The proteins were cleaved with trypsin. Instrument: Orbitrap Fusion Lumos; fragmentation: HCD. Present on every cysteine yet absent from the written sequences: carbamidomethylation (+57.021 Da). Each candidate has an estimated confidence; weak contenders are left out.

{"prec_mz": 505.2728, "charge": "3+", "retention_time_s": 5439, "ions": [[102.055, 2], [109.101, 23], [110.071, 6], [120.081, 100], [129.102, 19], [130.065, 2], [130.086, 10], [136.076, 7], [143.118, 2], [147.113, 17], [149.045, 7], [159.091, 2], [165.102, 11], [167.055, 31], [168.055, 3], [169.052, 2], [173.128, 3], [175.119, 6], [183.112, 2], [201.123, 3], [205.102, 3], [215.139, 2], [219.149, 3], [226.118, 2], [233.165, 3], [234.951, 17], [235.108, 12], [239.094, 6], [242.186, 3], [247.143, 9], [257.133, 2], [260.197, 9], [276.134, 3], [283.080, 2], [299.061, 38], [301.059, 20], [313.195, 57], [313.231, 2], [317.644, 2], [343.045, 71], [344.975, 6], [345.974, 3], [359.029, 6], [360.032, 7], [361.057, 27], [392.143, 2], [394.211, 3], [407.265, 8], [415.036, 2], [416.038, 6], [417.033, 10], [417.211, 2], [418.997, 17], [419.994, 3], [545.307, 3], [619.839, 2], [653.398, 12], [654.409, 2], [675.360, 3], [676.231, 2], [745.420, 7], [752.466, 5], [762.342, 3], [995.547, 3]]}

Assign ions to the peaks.
120.081 immonium F | 129.102 y(1)-18 | 147.113 y(1) | 653.398 y(5) | 130.086 y(1)-17 | 260.197 y(2) | 407.265 y(3) | 752.466 y(6) | 762.342 b(6) | 995.547 y(8) | 276.134 b(2) | 242.186 y(2)-18 | 394.211 internal FVF | 619.839 y(10)^2+ | 317.644 b(5)^2+

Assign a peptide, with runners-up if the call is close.
FQDKDQVFVFLK
Match confidence: 99%
Also possible: none

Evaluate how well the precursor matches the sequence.
The calculated value is m/z 505.2732, and the resulting error is -0.7 ppm.

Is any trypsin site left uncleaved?
After K4; 1 in total.

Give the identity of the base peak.
The annotation at m/z 120.081 is immonium F, which stands for the immonium ion of phenylalanine.